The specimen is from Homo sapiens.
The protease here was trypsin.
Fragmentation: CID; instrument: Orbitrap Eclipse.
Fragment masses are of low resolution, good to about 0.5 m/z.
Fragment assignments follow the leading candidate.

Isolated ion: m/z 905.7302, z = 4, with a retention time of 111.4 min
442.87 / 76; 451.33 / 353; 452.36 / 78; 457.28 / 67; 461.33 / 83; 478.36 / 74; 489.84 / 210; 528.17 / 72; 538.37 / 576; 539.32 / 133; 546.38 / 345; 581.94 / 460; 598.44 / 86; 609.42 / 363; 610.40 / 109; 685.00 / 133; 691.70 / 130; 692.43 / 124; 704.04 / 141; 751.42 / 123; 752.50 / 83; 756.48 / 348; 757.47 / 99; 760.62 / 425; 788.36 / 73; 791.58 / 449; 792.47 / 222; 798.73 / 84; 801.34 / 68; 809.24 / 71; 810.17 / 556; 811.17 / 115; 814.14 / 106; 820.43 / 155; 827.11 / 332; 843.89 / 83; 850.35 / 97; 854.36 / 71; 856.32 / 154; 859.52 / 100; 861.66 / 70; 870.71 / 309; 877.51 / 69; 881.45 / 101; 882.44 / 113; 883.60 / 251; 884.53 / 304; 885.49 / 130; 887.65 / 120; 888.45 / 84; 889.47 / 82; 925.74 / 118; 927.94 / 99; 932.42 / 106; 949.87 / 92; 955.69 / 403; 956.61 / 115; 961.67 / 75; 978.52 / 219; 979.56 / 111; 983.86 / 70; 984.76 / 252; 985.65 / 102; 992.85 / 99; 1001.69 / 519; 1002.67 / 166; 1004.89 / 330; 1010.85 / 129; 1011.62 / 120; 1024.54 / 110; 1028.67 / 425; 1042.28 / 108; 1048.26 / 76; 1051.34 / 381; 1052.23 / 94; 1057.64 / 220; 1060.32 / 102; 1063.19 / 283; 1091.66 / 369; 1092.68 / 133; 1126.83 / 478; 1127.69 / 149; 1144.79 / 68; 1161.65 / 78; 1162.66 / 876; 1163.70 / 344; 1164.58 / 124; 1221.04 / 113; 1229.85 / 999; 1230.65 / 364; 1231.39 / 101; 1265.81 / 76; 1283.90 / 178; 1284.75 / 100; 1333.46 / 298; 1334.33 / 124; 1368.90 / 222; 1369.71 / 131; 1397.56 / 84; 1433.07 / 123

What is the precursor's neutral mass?
Result 3618.892 Da; calc: (m/z − 1.00728) × 4.

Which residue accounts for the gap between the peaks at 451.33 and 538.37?
The interval measures 87.04 and matches serine (S), residue mass 87.03.

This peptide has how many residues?
Length: 30 residues.

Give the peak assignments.
y1 = 451.33 | y2 = 538.37 | y3 = 609.42 | y4 = 756.48 | y6 = 884.53 | y6^2+ = 442.87 | y7 = 955.69 | y7^2+ = 478.36 | y11^2+ = 685.00 | y13^2+ = 791.58 | y14^2+ = 827.11 | y15^2+ = 870.71 | y16^2+ = 927.94 | y17^2+ = 1001.69 | y18^2+ = 1051.34 | y21^2+ = 1229.85 | b4 = 751.42 | b7 = 978.52 | b8 = 1091.66 | b9 = 1162.66 | b16^2+ = 984.76 | b19^2+ = 1126.83 | b22^2+ = 1283.90 | b23^2+ = 1333.46 | b24^2+ = 1368.90 | b26^2+ = 1433.07 | y15-18^2+ = 861.66 | b9-18 = 1144.79 | y1 13C = 452.36 | y2 13C = 539.32 | y3 13C = 610.40 | y4 13C = 757.47 | y6 13C = 885.49 | y7 13C = 956.61 | b7 13C = 979.56 | b8 13C = 1092.68 | b9 13C = 1163.70

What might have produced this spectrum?
1) (+304.21)-VSMELGGLAPFIVFDSANVDQAVAGAM(+15.99)ASK(+304.21) (0.99)

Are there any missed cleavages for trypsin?
No missed sites.

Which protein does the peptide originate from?
Succinate-semialdehyde dehydrogenase, mitochondrial (ALDH5A1, P51649), residues 303 to 332.